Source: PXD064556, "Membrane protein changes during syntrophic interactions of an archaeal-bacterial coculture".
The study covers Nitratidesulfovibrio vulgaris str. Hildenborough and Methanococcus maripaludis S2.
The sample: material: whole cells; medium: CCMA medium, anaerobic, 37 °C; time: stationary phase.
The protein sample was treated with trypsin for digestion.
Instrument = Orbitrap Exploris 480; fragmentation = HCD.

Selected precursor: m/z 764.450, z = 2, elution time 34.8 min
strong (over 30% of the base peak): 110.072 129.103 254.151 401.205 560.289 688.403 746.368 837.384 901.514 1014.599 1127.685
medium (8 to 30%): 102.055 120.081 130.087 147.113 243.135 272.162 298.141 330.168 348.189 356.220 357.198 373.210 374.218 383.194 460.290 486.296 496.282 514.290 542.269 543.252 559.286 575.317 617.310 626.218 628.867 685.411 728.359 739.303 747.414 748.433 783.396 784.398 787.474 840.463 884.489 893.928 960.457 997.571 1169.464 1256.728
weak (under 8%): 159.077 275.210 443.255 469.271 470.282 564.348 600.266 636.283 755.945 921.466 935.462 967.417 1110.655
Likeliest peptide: ASLEILNVLDNAKK
Confidence in the match: almost certain
Mods: none
Explained intensity: 62%
Backbone bonds with an ion: 11 of 13
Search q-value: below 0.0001
Source protein: Large ribosomal subunit protein uL22 (rpl22, P62649)
Residues: 86-99
Organism: Methanococcus maripaludis
Precursor neutral mass: 1526.885 Da
Order taken from the database: A1-S2, N11-A12
Peaks accounted for: 102.055 Imm-E, 129.103 y1-H2O, 130.087 y1-NH3, 147.113 y1, 159.077 b2, 243.135 internal LE, 254.151 b3-H2O, 272.162 b3, 275.210 y2, 330.168 internal SLE, 356.220 internal LEI, 373.210 a4, 383.194 b4-H2O, 401.205 b4, 443.255 internal SLEI, 460.290 y4, 486.296 a5, 496.282 b5-H2O, 514.290 b5, 564.348 y10^2+, 575.317 y5, 628.867 y11^2+, 685.411 y12^2+, 688.403 y6, 787.474 y7, 884.489 y8-NH3, 901.514 y8, 997.571 y9-NH3, 1014.599 y9, 1110.655 y10-NH3, 1127.685 y10, 1256.728 y11